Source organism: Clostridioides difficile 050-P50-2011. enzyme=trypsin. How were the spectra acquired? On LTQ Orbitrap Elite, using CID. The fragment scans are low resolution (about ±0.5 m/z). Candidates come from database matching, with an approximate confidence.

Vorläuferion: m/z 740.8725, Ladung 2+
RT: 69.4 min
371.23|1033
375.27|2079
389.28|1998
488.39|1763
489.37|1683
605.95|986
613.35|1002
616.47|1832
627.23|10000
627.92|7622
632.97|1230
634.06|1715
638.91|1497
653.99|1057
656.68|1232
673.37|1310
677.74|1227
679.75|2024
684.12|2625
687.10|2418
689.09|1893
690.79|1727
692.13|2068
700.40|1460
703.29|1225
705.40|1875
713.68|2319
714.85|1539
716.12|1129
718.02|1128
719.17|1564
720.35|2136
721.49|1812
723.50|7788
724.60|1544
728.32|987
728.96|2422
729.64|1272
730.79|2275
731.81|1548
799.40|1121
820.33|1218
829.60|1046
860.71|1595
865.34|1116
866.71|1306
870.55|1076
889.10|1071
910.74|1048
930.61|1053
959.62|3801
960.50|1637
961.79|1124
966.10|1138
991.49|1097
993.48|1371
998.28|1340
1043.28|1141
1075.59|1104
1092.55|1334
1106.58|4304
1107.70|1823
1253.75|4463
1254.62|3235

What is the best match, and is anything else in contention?
NLFM[Oxidation]DDLQVELK (99%)

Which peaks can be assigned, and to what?
627.23 -> y10(2+), 1253.75 -> y10, 1106.58 -> y9, 959.62 -> y8, 1254.62 -> y10 iso1, 684.12 -> y11(2+), 375.27 -> b3, 389.28 -> y3, 616.47 -> y5, 1107.70 -> y9 iso1, 488.39 -> y4, 960.50 -> y8 iso1, 993.48 -> b8, 1092.55 -> b9, 729.64 -> y6, 1075.59 -> b9-NH3

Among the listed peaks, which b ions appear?
b3, b8 and b9.